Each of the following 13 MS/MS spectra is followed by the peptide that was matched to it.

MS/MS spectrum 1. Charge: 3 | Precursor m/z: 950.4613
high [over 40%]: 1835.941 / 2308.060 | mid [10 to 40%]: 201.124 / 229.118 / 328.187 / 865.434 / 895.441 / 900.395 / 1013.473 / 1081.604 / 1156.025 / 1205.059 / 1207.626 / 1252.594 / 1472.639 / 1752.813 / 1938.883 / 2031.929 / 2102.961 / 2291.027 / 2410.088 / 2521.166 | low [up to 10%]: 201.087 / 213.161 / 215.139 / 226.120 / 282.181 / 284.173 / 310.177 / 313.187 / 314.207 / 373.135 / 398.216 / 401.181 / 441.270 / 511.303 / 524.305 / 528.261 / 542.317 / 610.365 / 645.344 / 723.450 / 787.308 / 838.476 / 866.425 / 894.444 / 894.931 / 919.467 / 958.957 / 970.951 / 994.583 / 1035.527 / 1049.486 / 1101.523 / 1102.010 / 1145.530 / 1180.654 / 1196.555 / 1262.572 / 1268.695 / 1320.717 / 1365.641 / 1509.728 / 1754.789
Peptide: EVVITPNSAWGGEGSLGC(cam)GIGYGYLHR
Probability correct: 90%
Annotation: 201.12 (a2), 213.16 (internal VI), 215.14 (internal IT), 229.12 (b2), 310.18 (b3-H2O), 314.21 (internal VIT), 328.19 (b3), 441.27 (b4), 524.31 (b5-H2O), 542.32 (b5), 645.34 (y5), 865.43 (y7), 1035.53 (y9), 1145.53 (y22-H2O^2+), 1196.56 (y23-NH3^2+), 1205.06 (y23^2+), 1252.59 (y11), 1509.73 (y14), 1752.81 (y17), 1938.88 (y18), 2291.03 (y22-NH3), 2308.06 (y22), 2521.17 (b25-NH3)

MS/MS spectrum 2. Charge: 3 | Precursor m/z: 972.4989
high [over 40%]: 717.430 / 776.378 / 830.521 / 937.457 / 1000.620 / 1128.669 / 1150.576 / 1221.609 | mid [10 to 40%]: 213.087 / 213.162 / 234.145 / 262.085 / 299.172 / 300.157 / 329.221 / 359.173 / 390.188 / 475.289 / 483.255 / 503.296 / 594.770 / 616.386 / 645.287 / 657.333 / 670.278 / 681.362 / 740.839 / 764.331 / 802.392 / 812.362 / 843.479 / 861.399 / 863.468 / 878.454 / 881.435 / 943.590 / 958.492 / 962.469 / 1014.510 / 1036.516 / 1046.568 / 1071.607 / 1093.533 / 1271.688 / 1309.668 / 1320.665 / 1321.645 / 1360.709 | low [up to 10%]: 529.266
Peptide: ALDPSFDIHDPYDSTIQGLITLTNLR
Probability correct: 90%
Annotation: 299.17 (internal IQG), 300.16 (b3), 503.30 (y4), 616.39 (y5), 717.43 (y6), 830.52 (y7), 943.59 (y8), 1000.62 (y9), 1128.67 (y10), 1150.58 (b21^2+)

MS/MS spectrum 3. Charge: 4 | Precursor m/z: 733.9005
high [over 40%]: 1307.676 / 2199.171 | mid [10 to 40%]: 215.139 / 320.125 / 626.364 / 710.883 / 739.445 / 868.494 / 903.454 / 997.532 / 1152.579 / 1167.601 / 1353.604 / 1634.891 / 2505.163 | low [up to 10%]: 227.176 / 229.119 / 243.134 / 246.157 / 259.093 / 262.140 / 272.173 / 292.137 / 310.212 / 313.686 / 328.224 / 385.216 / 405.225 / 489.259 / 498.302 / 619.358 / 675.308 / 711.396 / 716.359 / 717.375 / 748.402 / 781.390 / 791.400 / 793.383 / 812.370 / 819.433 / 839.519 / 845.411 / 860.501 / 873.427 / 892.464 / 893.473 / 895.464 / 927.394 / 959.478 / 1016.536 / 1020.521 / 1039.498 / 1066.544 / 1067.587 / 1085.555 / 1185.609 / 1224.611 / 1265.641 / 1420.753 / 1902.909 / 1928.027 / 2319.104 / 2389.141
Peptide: RVELQIEESTITLLPGHIWEVQVDK
Probability correct: 99%
Annotation: 215.14 (internal TI), 227.18 (internal LL), 229.12 (internal VE), 243.13 (internal EL), 259.09 (internal EE), 262.14 (y2), 310.21 (internal ITL-H2O), 313.69 (b5^2+), 328.22 (internal ITL), 385.22 (b3), 405.23 (internal LPGH), 489.26 (y4), 498.30 (b4), 626.36 (b5), 710.88 (y12^2+), 717.38 (y6), 739.45 (b6), 748.40 (b13-NH3^2+), 868.49 (b7), 903.45 (y7), 997.53 (b8), 1016.54 (y8), 1066.54 (b9-H2O), 1167.60 (b10-H2O), 1185.61 (b10), 1307.68 (y11), 1420.75 (y12), 1634.89 (y14), 2199.17 (b19-NH3)

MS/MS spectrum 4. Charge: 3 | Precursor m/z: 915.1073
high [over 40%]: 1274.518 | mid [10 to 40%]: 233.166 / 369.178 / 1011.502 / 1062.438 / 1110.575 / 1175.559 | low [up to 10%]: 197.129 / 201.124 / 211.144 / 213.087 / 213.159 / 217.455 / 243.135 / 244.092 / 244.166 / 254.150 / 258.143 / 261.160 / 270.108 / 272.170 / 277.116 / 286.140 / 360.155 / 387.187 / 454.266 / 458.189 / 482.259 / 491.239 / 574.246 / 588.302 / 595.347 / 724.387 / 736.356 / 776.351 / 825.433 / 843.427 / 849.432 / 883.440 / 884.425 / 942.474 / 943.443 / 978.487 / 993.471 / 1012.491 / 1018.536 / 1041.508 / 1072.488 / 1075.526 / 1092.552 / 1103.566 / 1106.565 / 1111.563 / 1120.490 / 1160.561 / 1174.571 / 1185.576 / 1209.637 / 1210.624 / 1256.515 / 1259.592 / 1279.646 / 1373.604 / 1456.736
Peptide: LFPGDVILETGEVVPDFPEDSHGHH
Probability correct: 90%
Annotation: 197.13 (internal VP), 213.09 (internal PD), 213.16 (internal VI), 233.17 (a2), 243.14 (internal LE), 261.16 (b2), 270.11 (internal PGD), 286.14 (internal GEV), 360.16 (internal PDF), 369.18 (internal PGDV), 387.19 (internal TGEV), 458.19 (y8^2+), 482.26 (internal PGDVI), 574.25 (y5), 595.35 (internal PGDVIL), 1062.44 (y9), 1256.52 (y11-H2O), 1274.52 (y11)

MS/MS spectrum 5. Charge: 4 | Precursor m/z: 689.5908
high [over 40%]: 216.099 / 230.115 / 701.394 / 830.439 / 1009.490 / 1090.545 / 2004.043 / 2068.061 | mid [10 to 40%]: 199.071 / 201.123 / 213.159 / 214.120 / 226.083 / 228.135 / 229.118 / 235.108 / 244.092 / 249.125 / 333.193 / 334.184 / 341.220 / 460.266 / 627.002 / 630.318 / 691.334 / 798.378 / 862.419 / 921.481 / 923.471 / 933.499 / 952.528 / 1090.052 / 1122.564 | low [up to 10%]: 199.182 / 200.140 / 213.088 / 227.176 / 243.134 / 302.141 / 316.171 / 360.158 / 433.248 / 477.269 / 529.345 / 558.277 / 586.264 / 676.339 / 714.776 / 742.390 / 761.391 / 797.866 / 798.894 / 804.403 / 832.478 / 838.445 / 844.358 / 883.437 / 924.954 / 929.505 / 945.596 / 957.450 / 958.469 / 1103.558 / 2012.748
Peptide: NEPVHPFGLAVYGDHIFWTDWVR
Probability correct: 90%
Annotation: 216.10 (a2), 226.08 (b2-H2O), 244.09 (b2), 334.18 (internal PVH), 341.22 (internal GLAV), 460.27 (y3), 630.32 (y9^2+), 676.34 (y5), 797.87 (y12^2+), 862.42 (y6), 1009.49 (y7), 1090.05 (y18^2+), 1090.55 (y18^2+ iso1), 1122.56 (y8)

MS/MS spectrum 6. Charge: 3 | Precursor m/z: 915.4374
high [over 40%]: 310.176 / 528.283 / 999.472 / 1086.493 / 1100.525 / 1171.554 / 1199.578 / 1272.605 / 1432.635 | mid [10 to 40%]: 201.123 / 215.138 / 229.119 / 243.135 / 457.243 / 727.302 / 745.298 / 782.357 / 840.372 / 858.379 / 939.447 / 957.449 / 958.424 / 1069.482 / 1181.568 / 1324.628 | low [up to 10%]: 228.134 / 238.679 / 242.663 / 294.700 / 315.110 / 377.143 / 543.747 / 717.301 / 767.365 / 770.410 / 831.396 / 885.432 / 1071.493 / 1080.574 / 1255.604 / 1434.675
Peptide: GAGTDEDVLVEILC(cam)TATNDEIAFYK
Probability correct: 99%
Annotation: 201.12 (internal VE-CO), 215.14 (internal EI-CO), 229.12 (internal VE), 243.14 (internal EI), 310.18 (y2), 457.24 (y3), 528.28 (y4), 717.30 (a8), 745.30 (b8), 770.41 (y6), 840.37 (b9-H2O), 858.38 (b9), 885.43 (y7), 939.45 (b10-H2O), 957.45 (b10), 999.47 (y8), 1086.49 (b11), 1100.53 (y9), 1171.55 (y10), 1181.57 (b12-H2O), 1199.58 (b12), 1272.61 (y11), 1432.64 (y12)

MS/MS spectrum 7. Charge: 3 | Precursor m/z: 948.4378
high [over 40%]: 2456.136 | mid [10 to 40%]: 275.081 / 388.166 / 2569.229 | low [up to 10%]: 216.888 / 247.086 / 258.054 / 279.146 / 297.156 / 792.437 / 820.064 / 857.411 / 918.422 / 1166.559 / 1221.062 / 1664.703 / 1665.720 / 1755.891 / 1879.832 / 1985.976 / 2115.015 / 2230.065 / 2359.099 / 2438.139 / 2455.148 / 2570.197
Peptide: NC(cam)LPEDETESTGVRPNHDQTFQLR
Probability correct: 90%
Annotation: 247.09 (a2), 258.05 (b2-NH3), 275.08 (b2), 388.17 (b3), 792.44 (y6), 1755.89 (y15), 1985.98 (y17), 2115.02 (y18), 2230.07 (y19), 2359.10 (y20), 2438.14 (y21-H2O), 2456.14 (y21), 2569.23 (y22)

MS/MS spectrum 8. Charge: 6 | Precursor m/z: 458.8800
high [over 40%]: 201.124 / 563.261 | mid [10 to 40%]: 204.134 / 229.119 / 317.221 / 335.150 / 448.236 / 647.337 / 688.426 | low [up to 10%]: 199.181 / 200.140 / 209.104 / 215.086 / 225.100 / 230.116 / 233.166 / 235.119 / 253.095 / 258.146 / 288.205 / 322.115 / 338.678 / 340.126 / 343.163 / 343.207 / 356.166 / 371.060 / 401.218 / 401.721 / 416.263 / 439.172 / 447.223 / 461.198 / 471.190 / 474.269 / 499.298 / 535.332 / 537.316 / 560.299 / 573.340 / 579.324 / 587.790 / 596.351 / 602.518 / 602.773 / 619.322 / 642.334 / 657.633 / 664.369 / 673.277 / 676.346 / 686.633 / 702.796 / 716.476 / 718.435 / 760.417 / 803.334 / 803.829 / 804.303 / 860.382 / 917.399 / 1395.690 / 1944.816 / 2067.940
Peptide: LDLSDHPHDDAHGFQFDHEAFLGK
Probability correct: 90%
Annotation: 201.12 (a2), 204.13 (y2), 229.12 (b2), 317.22 (y3), 322.12 (internal SDH-H2O), 340.13 (internal SDH), 401.22 (y7^2+), 535.33 (y5), 587.79 (y10-NH3^2+), 647.34 (y6-NH3), 657.63 (y17^3+), 664.37 (y6), 1395.69 (y12), 2067.94 (y18)

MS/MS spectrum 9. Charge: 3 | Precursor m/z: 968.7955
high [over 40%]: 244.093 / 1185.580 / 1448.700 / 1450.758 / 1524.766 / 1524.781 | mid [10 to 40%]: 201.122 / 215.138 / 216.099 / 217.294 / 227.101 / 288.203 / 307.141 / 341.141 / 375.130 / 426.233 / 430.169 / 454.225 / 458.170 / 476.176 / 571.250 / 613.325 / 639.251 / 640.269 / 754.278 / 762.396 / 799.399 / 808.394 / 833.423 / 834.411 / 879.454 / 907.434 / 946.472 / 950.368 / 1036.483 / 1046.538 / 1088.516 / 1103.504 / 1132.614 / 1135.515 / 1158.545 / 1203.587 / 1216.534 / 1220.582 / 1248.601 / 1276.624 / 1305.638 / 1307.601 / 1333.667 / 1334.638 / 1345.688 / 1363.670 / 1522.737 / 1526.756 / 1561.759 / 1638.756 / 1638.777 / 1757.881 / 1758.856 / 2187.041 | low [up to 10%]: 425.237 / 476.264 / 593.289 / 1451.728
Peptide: DQMTIEWNEPVIDGGSSVIGYHLESK
Probability correct: 99%
Annotation: 216.10 (a2), 244.09 (b2), 341.14 (internal NEP), 375.13 (b3), 425.24 (internal PVID), 430.17 (internal EWN), 458.17 (b4-H2O), 476.18 (b4), 476.26 (y4), 571.25 (b5-H2O), 613.33 (y5), 833.42 (y7), 879.45 (y17^2+), 1132.61 (y10), 1158.55 (y21^2+), 1276.62 (y12), 1333.67 (y13), 1448.70 (y14), 1561.76 (y15), 1757.88 (y17), 2187.04 (y20)

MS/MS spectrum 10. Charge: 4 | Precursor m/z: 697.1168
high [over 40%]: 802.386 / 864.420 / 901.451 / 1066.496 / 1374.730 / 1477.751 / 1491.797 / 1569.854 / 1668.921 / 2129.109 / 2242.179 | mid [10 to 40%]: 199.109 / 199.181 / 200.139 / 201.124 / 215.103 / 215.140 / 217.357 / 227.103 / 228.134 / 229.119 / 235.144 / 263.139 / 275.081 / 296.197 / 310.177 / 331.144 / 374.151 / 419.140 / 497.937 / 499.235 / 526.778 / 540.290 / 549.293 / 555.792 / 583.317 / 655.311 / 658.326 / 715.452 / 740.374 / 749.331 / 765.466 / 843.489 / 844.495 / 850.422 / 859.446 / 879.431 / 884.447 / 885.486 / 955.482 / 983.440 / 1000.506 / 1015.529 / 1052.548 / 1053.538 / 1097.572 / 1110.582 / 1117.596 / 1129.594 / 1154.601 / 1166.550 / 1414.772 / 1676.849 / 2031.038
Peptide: GIC(cam)NVIVADRPLPPEGPVVFDEVHR
Probability correct: 99%
Annotation: 296.20 (internal PVV), 331.14 (b3), 374.15 (internal C(cam)NV), 540.29 (y4), 549.29 (y9^2+), 655.31 (y5), 802.39 (y6), 901.45 (y7), 1000.51 (y8), 1015.53 (y18^2+), 1097.57 (y9), 1154.60 (y10), 1477.75 (y13), 2129.11 (y19), 2242.18 (y20)

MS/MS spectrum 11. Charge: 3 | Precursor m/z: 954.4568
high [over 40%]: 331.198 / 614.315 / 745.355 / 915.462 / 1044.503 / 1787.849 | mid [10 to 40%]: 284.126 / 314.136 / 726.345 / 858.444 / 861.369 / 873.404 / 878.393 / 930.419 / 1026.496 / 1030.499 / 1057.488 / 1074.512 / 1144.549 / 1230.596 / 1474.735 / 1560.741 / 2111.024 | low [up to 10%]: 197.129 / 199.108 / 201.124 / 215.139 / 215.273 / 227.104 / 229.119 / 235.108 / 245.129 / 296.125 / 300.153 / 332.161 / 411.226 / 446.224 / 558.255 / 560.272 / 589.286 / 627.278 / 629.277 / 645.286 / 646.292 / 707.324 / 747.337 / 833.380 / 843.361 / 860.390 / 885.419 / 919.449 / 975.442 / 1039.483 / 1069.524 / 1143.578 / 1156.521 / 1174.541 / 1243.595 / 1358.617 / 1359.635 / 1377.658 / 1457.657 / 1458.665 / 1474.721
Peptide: VDITYDGNPVPESPFSVEGLMPADPSK
Probability correct: 99%
Annotation: 197.13 (internal PV), 199.11 (internal PE-CO), 201.12 (internal DI-CO), 215.14 (internal IT), 227.10 (internal PE), 229.12 (internal DI), 235.11 (internal FS), 245.13 (internal PF), 284.13 (internal PAD), 296.13 (internal PES-H2O), 300.15 (internal EGL), 314.14 (internal PES), 331.20 (y3), 332.16 (internal SPF), 411.23 (b4-H2O), 446.22 (y4), 558.26 (internal PESPF), 560.27 (internal PFSVE), 614.32 (y6), 645.29 (internal PESPFS), 707.32 (b6), 745.36 (y7), 858.44 (y8), 860.39 (b8-H2O), 861.37 (b8-NH3), 878.39 (b8), 885.42 (y17-H2O^2+), 915.46 (y9), 975.44 (b9), 1026.50 (y10-H2O), 1044.50 (y10), 1057.49 (b10-NH3), 1074.51 (b10), 1143.58 (y11), 1230.60 (y12), 1377.66 (y13), 1474.72 (y14), 1787.85 (y17)

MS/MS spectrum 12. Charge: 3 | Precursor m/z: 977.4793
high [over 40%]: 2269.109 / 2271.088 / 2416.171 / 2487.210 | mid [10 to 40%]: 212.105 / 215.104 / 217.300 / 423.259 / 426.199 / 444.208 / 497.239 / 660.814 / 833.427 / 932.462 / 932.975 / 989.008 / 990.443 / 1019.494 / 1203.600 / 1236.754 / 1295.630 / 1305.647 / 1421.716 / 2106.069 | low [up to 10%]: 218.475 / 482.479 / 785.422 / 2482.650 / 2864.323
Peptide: DVQTAFYEIAEELGGMSRPQAVDYIK
Probability correct: 90%
Annotation: 215.10 (b2), 423.26 (y3), 426.20 (b4-H2O), 444.21 (b4), 497.24 (b5-H2O), 932.46 (y17^2+), 989.01 (y18^2+), 1421.72 (y13), 2106.07 (y19), 2269.11 (y20), 2416.17 (y21), 2487.21 (y22)

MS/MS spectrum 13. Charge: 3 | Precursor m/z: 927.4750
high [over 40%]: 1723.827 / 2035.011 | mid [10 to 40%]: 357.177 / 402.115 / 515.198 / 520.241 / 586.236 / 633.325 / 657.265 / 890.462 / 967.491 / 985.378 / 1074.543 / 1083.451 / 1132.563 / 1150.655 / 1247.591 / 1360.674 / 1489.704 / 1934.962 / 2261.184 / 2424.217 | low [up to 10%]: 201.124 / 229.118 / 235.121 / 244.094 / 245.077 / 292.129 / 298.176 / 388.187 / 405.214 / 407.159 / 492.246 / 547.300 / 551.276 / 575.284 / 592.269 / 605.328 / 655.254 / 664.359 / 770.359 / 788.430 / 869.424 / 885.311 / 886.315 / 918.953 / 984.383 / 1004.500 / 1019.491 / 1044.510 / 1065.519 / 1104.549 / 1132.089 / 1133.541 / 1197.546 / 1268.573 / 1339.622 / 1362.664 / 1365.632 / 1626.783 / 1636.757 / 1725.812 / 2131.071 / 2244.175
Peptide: LDQYLLTPLPHELDQNPELSTSTR
Probability correct: 99%
Annotation: 201.12 (a2), 229.12 (b2), 235.12 (internal PH), 244.09 (internal DQ), 292.13 (internal QY), 357.18 (b3), 405.21 (internal QYL), 407.16 (internal DQY), 492.25 (a4), 520.24 (b4), 551.28 (y5), 605.33 (a5), 633.33 (b5), 664.36 (y6), 890.46 (y8), 918.95 (y16^2+), 967.49 (y17^2+), 1004.50 (y9), 1074.54 (y19^2+), 1132.56 (y10), 1247.59 (y11), 1360.67 (y12), 1489.70 (y13), 1626.78 (y14), 1723.83 (y15), 2035.01 (y18), 2131.07 (y19-NH3), 2244.18 (y20-NH3), 2261.18 (y20), 2424.22 (y21)

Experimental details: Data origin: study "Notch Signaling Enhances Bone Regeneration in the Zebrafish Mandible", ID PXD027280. Derived from Danio rerio. Proteins were subjected to digestion with trypsin. Measurements were performed with Q Exactive HF as the instrument. Where isotope peaks gave a fragment's charge, it was converted to its singly charged m/z.